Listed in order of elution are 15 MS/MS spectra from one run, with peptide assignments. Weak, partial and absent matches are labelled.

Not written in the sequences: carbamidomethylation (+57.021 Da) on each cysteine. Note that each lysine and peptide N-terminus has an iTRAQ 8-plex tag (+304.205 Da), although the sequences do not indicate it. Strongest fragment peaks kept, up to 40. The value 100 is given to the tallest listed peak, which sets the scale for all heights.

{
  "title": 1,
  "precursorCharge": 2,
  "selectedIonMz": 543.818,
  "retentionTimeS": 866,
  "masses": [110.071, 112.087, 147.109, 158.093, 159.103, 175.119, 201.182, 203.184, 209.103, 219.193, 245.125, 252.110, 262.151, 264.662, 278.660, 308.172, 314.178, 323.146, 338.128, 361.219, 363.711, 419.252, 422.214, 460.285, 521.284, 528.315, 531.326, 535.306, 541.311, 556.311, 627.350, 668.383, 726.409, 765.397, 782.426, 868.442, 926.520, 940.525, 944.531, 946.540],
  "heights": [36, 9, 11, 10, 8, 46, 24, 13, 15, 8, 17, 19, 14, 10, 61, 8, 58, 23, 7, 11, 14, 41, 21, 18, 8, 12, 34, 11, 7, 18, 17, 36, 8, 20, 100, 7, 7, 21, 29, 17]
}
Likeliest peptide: NHAVVSR
Estimated confidence: 0.99
Neutral mass: 1085.621 Da | Peptide ends: one end was not made by the enzyme
What each peak is: imm. H (110.071), imm. R-NH3 (112.087), y1-NH3 (158.093), y1 (175.119), internal HA (209.103), y2-NH3 (245.125), y2 (262.151), internal HAV (308.172), y3 (361.219), b4^2+ (363.711), b1 (419.252), y4 (460.285), a2 (528.315), y5 (531.326), prec-NH3^2+ (535.306), b2 (556.311), b3 (627.350), y6 (668.383), b4 (726.409)

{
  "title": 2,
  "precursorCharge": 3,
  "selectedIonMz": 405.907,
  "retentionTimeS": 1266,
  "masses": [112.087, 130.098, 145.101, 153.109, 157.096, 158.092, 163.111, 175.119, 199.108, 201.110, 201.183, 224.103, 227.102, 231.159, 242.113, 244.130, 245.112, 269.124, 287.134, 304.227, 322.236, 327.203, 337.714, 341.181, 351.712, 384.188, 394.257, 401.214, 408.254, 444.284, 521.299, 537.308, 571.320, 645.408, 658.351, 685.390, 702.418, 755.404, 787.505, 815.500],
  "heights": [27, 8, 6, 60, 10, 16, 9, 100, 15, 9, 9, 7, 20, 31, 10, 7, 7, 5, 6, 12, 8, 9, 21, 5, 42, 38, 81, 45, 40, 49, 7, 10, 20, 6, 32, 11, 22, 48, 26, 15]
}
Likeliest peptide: unassigned
Neutral mass: 1214.699 Da

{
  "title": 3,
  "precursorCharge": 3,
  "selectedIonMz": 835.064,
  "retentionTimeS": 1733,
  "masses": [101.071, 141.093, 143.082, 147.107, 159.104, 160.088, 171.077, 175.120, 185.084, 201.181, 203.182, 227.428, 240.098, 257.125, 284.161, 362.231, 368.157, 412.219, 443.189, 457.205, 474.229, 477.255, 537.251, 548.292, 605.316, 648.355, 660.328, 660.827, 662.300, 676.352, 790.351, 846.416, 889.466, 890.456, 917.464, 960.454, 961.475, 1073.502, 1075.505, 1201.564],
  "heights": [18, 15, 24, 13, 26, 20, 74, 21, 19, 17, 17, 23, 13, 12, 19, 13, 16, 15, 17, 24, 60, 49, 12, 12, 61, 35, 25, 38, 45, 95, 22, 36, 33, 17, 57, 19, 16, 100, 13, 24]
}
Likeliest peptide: GDAGAP[+15.9949]GAP[+15.9949]GSQGAP[+15.9949]GLQGMP[+15.9949]GER
Estimated confidence: 0.75
Neutral mass: 2502.170 Da
What each peak is: imm. Q (101.071), internal P[+15.9949]G-CO (143.082), internal P[+15.9949]G (171.077), y1 (175.120), internal QGA (257.125), internal P[+15.9949]GL (284.161), b1 (362.231), internal P[+15.9949]GLQ (412.219), internal P[+15.9949]GSQG (443.189), y4-NH3 (457.205), y4 (474.229), b2 (477.255), y10^2+ (537.251), b3 (548.292), b4 (605.316), y6 (662.300), b5 (676.352), y7 (790.351), b7 (846.416), a8 (889.466), b8 (917.464), y9 (960.454), y10 (1073.502), y12 (1201.564)

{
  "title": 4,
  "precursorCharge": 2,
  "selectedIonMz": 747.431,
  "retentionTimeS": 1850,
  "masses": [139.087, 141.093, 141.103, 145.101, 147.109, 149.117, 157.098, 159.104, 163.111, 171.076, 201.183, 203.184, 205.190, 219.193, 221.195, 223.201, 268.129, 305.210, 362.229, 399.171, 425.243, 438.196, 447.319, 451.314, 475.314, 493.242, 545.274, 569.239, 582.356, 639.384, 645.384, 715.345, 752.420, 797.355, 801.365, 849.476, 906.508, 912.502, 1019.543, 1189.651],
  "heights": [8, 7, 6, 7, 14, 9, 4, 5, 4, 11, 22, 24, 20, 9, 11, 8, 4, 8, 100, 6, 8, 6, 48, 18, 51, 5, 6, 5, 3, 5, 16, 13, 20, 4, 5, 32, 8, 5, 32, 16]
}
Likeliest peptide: GLP[+15.9949]GPP[+15.9949]GMK
Estimated confidence: 0.75
Neutral mass: 1492.847 Da
What each peak is: internal P[+15.9949]G (171.076), internal P[+15.9949]GP (268.129), intact tag (305.210), b1 (362.229), y5^2+ (425.243), internal P[+15.9949]GPP[+15.9949]G (438.196), a2 (447.319), y1 (451.314), b2 (475.314), internal P[+15.9949]GPP[+15.9949]GM (569.239), y2 (582.356), y3 (639.384), b4 (645.384), y4 (752.420), y5 (849.476), y6 (906.508), b7 (912.502), y7 (1019.543)

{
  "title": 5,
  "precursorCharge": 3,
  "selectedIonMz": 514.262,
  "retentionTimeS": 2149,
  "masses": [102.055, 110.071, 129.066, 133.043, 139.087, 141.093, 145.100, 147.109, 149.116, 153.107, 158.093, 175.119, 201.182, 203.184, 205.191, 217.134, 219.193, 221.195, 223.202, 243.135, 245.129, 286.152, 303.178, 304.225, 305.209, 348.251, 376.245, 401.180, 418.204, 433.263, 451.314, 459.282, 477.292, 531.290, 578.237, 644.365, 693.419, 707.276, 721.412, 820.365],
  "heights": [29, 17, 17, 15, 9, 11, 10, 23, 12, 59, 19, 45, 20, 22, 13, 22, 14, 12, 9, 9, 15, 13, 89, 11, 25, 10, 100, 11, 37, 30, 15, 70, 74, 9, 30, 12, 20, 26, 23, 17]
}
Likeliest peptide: ATPFIECN[+0.9840]GAR
Estimated confidence: 0.99
Neutral mass: 1539.764 Da
What each peak is: imm. E (102.055), internal GA (129.066), imm. C(cam) (133.043), y1-NH3 (158.093), y1 (175.119), internal PF-CO (217.134), internal IE (243.135), internal PF (245.129), y3-NH3 (286.152), y3 (303.178), a1 (348.251), b1 (376.245), y4-NH3 (401.180), y4 (418.204), b2-H2O (459.282), b2 (477.292), y5 (578.237), a4 (693.419), y6 (707.276), b4 (721.412), y7 (820.365)

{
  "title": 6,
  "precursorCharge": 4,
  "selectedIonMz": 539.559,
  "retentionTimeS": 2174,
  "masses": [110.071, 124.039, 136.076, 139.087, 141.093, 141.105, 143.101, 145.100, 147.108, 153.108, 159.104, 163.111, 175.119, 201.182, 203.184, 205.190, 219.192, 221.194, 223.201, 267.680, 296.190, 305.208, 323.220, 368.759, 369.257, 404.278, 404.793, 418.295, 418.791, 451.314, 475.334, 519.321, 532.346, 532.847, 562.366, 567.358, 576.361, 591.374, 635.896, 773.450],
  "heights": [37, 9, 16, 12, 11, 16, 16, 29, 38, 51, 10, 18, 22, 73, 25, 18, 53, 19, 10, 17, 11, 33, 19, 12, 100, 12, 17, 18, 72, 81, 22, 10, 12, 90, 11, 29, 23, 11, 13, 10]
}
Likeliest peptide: KVLDSFSN[+0.9840]GM[+15.9949]K
Estimated confidence: 0.85
Neutral mass: 2154.207 Da
What each peak is: intact tag (305.208), b1^2+ (369.257), b2^2+ (418.791), y1 (451.314), b3^2+ (475.334), b4^2+ (532.847), b5-H2O^2+ (567.358), b5^2+ (576.361), y3-CH4SO (591.374)

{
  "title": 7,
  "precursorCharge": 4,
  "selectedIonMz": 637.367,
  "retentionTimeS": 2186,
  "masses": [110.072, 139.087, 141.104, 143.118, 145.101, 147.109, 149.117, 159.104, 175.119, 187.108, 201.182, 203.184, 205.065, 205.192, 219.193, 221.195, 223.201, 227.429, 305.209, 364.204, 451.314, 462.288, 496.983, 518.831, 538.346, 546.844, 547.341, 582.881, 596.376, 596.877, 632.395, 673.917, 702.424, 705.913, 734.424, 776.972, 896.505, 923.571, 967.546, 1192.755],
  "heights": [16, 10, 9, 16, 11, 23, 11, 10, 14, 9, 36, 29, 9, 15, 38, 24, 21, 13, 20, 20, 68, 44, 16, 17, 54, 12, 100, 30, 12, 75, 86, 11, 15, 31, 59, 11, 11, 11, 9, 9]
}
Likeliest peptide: KADIGIAMGIAGSDVSK picked at isotope +1
Estimated confidence: 0.85
Neutral mass: 2545.439 Da (M+1 peak)
What each peak is: intact tag (305.209), y1 (451.314), b3^2+ (462.288), b4^2+ (518.831), y2 (538.346), b5^2+ (547.341), y4-H2O (734.424), b3 (923.571)

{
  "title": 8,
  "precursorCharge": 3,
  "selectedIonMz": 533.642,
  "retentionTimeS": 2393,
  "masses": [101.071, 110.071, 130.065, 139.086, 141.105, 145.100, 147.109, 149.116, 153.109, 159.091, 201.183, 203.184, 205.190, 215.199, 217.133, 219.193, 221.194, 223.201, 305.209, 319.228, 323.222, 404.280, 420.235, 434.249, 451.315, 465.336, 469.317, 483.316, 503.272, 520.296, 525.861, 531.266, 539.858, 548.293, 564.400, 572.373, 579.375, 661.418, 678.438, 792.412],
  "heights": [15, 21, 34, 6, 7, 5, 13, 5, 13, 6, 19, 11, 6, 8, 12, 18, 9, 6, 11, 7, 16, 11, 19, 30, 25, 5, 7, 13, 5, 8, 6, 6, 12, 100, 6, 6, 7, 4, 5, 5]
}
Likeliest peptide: ENPFQNLK picked at isotope +1
Estimated confidence: 0.98
Neutral mass: 1597.904 Da (M+1 peak)
What each peak is: imm. Q (101.071), intact tag (305.209), b1 (434.249), y1 (451.315), a2 (520.296), b2-NH3 (531.266), b2 (548.293), y2 (564.400), y3-NH3 (661.418), y3 (678.438), b4 (792.412)

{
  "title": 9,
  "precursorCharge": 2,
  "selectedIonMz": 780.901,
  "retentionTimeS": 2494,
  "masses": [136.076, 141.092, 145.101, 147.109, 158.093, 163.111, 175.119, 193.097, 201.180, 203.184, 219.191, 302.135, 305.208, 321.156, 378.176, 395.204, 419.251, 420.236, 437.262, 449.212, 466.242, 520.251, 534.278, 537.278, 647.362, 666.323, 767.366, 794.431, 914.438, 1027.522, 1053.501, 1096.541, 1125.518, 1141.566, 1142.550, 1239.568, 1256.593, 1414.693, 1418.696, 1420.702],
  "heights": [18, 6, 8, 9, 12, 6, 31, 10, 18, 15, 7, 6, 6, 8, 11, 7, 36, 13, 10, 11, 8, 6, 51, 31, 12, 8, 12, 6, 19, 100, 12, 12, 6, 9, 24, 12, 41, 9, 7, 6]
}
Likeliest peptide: NN[+0.9840]LFTEAAGYR
Estimated confidence: 0.90
Other candidates: N[+0.9840]NLFTEAAGYR (confidence 0.05)
Neutral mass: 1559.787 Da
What each peak is (first sequence): imm. Y (136.076), y1-NH3 (158.093), y1 (175.119), internal TEA (302.135), y2-NH3 (321.156), y3-NH3 (378.176), y3 (395.204), b1 (419.251), y4-NH3 (449.212), y4 (466.242), y5-NH3 (520.251), b2 (534.278), y5 (537.278), b3 (647.362), y6 (666.323), y7 (767.366), b4 (794.431), y8 (914.438), y9 (1027.522), y10-NH3 (1125.518), y10 (1142.550)

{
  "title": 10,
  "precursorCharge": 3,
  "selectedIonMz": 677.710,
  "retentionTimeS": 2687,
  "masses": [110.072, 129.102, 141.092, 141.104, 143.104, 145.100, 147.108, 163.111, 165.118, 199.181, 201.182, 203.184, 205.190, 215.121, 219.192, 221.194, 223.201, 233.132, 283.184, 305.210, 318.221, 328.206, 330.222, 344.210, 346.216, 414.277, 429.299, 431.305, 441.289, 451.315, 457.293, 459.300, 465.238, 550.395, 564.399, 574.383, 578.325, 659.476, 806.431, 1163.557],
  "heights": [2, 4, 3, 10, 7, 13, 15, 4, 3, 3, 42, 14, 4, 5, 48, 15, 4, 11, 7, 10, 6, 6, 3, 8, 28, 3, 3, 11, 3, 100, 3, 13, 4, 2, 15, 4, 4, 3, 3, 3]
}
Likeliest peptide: CLVENAGDVAFVK picked at isotope +1
Estimated confidence: 0.98
Neutral mass: 2030.108 Da (M+1 peak)
What each peak is: intact tag (305.210), y1 (451.315), b1 (465.238), b2 (578.325), b4 (806.431), b8 (1163.557)

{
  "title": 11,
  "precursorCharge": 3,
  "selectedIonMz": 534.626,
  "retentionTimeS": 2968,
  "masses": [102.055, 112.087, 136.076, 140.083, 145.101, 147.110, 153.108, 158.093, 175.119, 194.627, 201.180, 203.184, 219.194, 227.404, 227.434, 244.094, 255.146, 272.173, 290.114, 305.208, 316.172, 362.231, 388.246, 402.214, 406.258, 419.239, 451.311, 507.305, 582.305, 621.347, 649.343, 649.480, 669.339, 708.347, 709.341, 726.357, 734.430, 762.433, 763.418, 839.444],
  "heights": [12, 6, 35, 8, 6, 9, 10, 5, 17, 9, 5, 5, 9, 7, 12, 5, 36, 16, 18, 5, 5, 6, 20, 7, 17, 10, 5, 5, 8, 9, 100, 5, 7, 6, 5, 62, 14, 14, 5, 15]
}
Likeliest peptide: TENLLGSYFPR picked at isotope +1
Estimated confidence: 0.99
Neutral mass: 1600.856 Da (M+1 peak)
What each peak is: imm. E (102.055), imm. R-NH3 (112.087), imm. Y (136.076), y1-NH3 (158.093), y1 (175.119), internal EN (244.094), y2-NH3 (255.146), y2 (272.173), y3-NH3 (402.214), b1 (406.258), y3 (419.239), a2 (507.305), y4 (582.305), a3 (621.347), b3 (649.343), y5 (669.339), y6-H2O (708.347), y6-NH3 (709.341), y6 (726.357), b4 (762.433), y7 (839.444)

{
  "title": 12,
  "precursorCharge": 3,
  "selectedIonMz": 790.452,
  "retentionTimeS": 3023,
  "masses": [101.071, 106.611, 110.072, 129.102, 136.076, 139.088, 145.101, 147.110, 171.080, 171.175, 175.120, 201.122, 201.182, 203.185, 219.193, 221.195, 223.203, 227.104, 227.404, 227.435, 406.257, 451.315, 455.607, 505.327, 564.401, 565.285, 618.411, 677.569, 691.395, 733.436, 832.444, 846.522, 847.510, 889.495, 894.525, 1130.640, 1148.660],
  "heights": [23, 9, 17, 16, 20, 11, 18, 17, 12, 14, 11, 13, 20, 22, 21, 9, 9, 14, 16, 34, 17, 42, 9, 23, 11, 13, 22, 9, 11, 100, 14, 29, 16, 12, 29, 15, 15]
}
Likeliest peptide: TVLDLQSSVAGVSENLK picked at isotope +1
Estimated confidence: 0.95
Neutral mass: 2368.334 Da (M+1 peak)
What each peak is: imm. Q (101.071), b1 (406.257), y1 (451.315), b2 (505.327), y2 (564.401), b3 (618.411), b4 (733.436), b5 (846.522), y5 (894.525), b8-H2O (1130.640), b8 (1148.660)

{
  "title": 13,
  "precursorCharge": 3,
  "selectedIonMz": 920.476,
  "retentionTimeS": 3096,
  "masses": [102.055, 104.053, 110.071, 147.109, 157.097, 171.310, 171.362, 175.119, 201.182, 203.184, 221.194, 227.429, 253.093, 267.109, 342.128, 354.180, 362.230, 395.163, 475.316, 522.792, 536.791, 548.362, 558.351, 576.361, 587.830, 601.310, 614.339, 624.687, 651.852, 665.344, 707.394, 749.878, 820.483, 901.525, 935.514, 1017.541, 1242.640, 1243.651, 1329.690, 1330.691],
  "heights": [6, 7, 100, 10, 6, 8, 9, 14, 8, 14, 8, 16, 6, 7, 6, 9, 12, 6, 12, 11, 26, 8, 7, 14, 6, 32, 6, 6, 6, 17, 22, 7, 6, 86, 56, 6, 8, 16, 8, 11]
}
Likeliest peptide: GLTMLDHEQVSPEDPGAQFLIR picked at isotope +2
Estimated confidence: 0.98
Neutral mass: 2758.406 Da (M+2 peak)
What each peak is: imm. E (102.055), imm. M (104.053), imm. H (110.071), y1 (175.119), internal DH (253.093), internal HE (267.109), internal PED (342.128), b1 (362.230), internal HEQ (395.163), b2 (475.316), b7^2+ (536.791), y4 (548.362), b3-H2O (558.351), b3 (576.361), b8^2+ (601.310), b9^2+ (665.344), b4 (707.394), b11-NH3^2+ (749.878), b5 (820.483), y8 (901.525), b6 (935.514), y11 (1242.640), y11 13C (1243.651), b9 (1329.690), b9 13C (1330.691)

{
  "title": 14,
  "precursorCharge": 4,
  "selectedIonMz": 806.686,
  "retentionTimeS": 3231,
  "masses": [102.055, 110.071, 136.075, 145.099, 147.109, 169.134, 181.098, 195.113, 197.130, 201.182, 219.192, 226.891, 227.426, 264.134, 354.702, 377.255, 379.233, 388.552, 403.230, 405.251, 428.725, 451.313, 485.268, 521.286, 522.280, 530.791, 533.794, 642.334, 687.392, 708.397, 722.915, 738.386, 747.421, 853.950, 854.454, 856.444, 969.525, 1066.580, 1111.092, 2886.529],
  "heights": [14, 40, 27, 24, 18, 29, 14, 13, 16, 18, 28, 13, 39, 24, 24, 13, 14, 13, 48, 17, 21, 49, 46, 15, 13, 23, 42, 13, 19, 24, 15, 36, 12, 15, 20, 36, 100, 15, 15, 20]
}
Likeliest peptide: LDGHELPPPIAFDVEAPTTLPPCK picked at isotope +1
Estimated confidence: 0.90
Neutral mass: 3222.715 Da (M+1 peak)
What each peak is: imm. E (102.055), imm. H (110.071), internal PP (195.113), y3^2+ (354.702), internal PPIA (379.233), y4^2+ (403.230), internal LPPP (405.251), b5^2+ (428.725), y1 (451.313), b6^2+ (485.268), b7^2+ (533.794), b10^2+ (687.392), y3 (708.397), b11^2+ (722.915), b13^2+ (853.950), b13^2+ 13C (854.454), b5 (856.444), b6 (969.525), b7 (1066.580)

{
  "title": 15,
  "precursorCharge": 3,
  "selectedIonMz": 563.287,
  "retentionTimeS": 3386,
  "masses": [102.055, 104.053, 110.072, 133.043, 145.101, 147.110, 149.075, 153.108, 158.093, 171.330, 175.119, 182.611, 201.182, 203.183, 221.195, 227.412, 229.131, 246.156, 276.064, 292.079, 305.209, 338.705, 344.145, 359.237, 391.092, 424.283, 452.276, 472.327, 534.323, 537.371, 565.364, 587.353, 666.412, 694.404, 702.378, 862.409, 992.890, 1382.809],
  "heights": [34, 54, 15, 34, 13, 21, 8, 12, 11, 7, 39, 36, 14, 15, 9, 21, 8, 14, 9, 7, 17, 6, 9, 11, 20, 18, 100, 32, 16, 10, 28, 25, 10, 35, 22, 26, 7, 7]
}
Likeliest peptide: FLEMCDDLLAR picked at isotope +1
Estimated confidence: 0.99
Neutral mass: 1686.839 Da (M+1 peak)
What each peak is: imm. E (102.055), imm. M (104.053), imm. C(cam) (133.043), y1-NH3 (158.093), y1 (175.119), y2-NH3 (229.131), y2 (246.156), internal CD (276.064), internal MC (292.079), internal DDL (344.145), y3 (359.237), internal CDD (391.092), a1 (424.283), b1 (452.276), y4 (472.327), a2 (537.371), b2 (565.364), y5 (587.353), a3 (666.412), b3 (694.404), y6 (702.378), y7 (862.409)

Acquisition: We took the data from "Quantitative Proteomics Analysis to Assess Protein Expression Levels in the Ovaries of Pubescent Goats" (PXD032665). Sample organism: Capra hircus. Enzymatic digestion was performed using trypsin. These spectra were measured on Q Exactive HF.